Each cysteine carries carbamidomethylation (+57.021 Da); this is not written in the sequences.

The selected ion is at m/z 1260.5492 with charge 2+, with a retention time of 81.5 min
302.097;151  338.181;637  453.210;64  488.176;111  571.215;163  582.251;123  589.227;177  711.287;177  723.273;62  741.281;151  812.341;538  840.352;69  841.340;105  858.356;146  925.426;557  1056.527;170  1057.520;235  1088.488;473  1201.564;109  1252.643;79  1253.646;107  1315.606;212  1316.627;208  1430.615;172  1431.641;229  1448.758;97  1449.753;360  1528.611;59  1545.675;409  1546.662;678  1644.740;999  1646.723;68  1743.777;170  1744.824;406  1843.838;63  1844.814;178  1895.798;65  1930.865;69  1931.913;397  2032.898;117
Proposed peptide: DGEWTSTVVDDNLYLTEEDYR
Confidence: probable
PTMs: none
Elemental formula: C109H158N26O43
Monoisotopic mass: 2519.0976 Da
Error: -5.5 ppm
Intensity explained: 63%
Cleavages seen: 16 of 20
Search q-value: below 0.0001
Protein's organism: Sordaria macrospora
Stretches of unproven order: D1-E3, S6-T7, Y20-R21
Fragment assignments:
302.097;151 [b(3)+]  338.181;637 [y(2)+]  453.210;64 [y(3)+]  488.176;111 [b(4)+]  571.215;163 [b(5)-H2O+]  582.251;123 [y(4)+]  589.227;177 [b(5)+]  711.287;177 [y(5)+]  723.273;62 [?]  741.281;151 [?]  812.341;538 [y(6)+]  840.352;69 [?]  841.340;105 [?]  858.356;146 [b(8)-H2O+]  925.426;557 [y(7)+]  1056.527;170 [?]  1057.520;235 [?]  1088.488;473 [y(8)+]  1201.564;109 [y(9)+]  1252.643;79 [?]  1253.646;107 [?]  1315.606;212 [y(10)+]  1316.627;208 [?]  1430.615;172 [y(11)+]  1431.641;229 [?]  1448.758;97 [?]  1449.753;360 [?]  1528.611;59 [?]  1545.675;409 [y(12)+]  1546.662;678 [?]  1644.740;999 [y(13)+]  1646.723;68 [?]  1743.777;170 [y(14)+]  1744.824;406 [?]  1843.838;63 [?]  1844.814;178 [?]  1895.798;65 [?]  1930.865;69 [?]  1931.913;397 [y(16)+]  2032.898;117 [y(17)+]

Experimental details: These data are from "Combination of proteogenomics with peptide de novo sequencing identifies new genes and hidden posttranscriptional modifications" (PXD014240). Sample origin: Sordaria macrospora. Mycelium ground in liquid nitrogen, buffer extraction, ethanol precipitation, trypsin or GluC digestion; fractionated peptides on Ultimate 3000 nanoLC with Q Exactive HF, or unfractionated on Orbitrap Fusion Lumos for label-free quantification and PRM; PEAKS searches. Sample conditions: strain: R19027 (wild type); genotype: wild type; genome: PRJNA391581; material: mycelium; time: 7 days; medium: BMM liquid medium; method: trypsin digestion, pH 8. Proteolysis was carried out with trypsin.